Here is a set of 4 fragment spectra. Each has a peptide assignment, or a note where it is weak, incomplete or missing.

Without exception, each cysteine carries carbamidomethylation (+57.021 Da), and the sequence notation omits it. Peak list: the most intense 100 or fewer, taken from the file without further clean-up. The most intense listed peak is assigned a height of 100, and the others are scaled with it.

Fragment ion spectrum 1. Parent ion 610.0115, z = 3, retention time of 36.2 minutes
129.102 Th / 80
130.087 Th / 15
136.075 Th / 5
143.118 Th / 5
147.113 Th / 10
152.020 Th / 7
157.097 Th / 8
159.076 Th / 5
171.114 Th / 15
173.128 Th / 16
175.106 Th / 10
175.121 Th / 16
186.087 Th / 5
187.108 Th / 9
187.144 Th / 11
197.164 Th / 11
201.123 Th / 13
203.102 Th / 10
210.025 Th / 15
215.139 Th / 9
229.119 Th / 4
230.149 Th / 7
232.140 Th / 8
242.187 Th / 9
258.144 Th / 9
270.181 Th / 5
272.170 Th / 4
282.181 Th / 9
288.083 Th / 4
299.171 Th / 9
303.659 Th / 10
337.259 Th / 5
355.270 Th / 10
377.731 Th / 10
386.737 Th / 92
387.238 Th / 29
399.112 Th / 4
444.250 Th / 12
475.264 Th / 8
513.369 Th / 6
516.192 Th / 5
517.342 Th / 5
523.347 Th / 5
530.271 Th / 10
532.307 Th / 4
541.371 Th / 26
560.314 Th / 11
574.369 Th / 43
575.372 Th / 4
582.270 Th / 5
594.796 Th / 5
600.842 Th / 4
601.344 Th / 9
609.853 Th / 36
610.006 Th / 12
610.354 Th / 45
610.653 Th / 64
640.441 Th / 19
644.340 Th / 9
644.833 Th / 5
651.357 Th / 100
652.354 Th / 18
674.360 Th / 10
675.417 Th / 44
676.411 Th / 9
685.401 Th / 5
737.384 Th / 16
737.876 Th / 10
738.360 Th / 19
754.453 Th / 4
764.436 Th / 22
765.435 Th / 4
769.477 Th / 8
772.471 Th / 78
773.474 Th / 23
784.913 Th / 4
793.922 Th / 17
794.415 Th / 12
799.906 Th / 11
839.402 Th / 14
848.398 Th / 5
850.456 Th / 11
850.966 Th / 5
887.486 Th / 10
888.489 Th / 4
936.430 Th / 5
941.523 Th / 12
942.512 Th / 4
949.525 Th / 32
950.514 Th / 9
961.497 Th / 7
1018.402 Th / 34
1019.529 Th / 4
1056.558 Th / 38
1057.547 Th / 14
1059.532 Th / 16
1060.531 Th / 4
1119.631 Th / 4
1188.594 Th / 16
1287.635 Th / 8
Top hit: no peptide assigned

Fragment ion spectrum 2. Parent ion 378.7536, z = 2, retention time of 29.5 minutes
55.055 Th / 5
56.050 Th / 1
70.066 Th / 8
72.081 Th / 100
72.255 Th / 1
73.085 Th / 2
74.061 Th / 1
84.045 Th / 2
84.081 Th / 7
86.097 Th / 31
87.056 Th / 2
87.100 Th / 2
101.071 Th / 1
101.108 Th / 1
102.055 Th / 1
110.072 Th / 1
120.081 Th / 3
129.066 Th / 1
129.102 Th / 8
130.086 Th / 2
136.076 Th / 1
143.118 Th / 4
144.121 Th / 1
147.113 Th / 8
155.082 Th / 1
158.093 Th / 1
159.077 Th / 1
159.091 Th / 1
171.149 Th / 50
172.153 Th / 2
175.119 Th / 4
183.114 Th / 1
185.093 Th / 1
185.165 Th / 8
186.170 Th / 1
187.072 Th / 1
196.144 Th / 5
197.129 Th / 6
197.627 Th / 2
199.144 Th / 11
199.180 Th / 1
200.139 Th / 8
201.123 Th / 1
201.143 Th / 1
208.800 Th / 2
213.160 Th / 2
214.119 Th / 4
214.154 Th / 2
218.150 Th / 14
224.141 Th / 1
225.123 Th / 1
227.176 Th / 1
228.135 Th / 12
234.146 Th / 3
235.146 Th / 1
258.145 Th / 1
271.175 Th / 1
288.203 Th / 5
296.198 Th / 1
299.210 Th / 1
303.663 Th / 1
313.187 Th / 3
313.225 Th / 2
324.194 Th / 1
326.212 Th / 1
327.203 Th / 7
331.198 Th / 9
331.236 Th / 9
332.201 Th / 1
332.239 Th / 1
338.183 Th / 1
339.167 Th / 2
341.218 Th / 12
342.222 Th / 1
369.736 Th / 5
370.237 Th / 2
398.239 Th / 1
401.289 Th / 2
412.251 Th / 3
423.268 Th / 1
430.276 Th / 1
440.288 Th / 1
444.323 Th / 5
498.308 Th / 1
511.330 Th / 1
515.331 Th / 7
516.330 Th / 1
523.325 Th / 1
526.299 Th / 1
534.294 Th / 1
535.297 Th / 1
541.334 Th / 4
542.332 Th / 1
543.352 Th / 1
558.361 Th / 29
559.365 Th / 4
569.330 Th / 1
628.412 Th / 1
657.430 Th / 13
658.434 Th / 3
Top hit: VVNLLAK (95%)
Order taken from the database: none
Labelled peaks: 72.081 -> imm(V), 171.149 -> a2, 86.097 -> imm(L/I), 558.361 -> y5, 218.150 -> y2, 657.430 -> y6, 228.135 -> internal NL, 341.218 -> internal NLL, 199.144 -> b2, 331.236 -> y3, 129.102 -> y1-H2O, 200.139 -> y2-H2O, 147.113 -> y1, 327.203 -> internal VNL, 84.081 -> imm(K-NH3), 444.323 -> y4, 541.334 -> y5-NH3, 214.119 -> internal VN, 559.365 -> y5 M+1, 313.187 -> b3, 658.434 -> y6 M+1, 130.086 -> y1-NH3, 313.225 -> y3-H2O, 87.056 -> imm(N), 73.085 -> imm(V) M+1, 172.153 -> a2 M+1, 87.100 -> imm(L/I) M+1, 440.288 -> internal VNLL, 227.176 -> internal LL, 201.123 -> y2-NH3, 342.222 -> internal NLL M+1, 332.239 -> y3 M+1, 201.143 -> y2-H2O M+1, 199.180 -> internal LL-CO, 101.108 -> imm(K), 542.332 -> y5-NH3 M+1

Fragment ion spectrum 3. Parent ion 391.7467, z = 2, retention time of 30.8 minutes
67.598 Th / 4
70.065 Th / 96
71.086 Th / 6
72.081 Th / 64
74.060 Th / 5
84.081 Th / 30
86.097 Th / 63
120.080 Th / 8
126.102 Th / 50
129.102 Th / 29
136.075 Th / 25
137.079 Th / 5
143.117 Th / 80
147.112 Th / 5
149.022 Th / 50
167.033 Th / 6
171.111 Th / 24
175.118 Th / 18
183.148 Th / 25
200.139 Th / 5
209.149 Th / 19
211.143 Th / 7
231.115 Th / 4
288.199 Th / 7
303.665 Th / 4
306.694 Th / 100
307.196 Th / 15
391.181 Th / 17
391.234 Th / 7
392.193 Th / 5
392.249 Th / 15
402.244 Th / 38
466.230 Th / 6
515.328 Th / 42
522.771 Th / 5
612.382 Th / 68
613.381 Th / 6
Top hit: AVPLNLR (90%)
Order taken from the database: A1-V2
Labelled peaks: 306.694 -> y5 2+, 70.065 -> imm(P), 143.117 -> a2, 612.382 -> y5, 72.081 -> imm(V), 86.097 -> imm(L/I), 515.328 -> y4, 402.244 -> y3, 183.148 -> internal PL-CO, 171.111 -> b2, 175.118 -> y1, 307.196 -> y5 2+ M+1, 211.143 -> internal PL, 288.199 -> y2, 613.381 -> y5 M+1

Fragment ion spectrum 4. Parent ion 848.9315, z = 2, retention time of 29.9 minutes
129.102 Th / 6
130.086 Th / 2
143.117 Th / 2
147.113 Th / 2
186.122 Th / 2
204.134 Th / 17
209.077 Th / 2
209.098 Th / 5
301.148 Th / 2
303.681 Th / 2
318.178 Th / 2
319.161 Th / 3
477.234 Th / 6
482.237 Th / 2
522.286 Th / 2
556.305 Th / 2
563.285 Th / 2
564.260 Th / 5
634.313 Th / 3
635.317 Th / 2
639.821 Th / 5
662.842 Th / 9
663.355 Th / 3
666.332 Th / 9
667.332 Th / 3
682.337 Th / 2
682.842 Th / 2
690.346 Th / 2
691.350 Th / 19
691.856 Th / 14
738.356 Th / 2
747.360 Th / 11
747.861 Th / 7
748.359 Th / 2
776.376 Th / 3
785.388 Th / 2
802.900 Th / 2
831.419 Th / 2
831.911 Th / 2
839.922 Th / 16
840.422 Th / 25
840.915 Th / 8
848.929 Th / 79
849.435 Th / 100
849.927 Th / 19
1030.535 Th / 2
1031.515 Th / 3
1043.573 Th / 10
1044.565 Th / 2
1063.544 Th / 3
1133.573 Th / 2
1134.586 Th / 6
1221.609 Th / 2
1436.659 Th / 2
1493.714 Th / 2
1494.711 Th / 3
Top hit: unidentified

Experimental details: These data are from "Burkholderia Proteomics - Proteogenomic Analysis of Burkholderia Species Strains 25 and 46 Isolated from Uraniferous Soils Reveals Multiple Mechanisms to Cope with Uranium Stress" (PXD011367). The material is from Burkholderia sp. H5.7(2011). Cell pellets lysed in SDS buffer with freeze-thaw and bead beating; SDS-PAGE lanes cut into four sections, in-gel trypsin digestion; nanoLC C18 60 min gradient, Q Exactive HF data-dependent MS/MS; three technical replicates. Recorded for this sample: strain: SRS-46; genome: SAMN08567954; material: cells; treatment: uranyl nitrate; dose: 1000 µM uranium; time: 1 day; medium: 4 M medium with 0.04% yeast extract. For digestion, trypsin was used.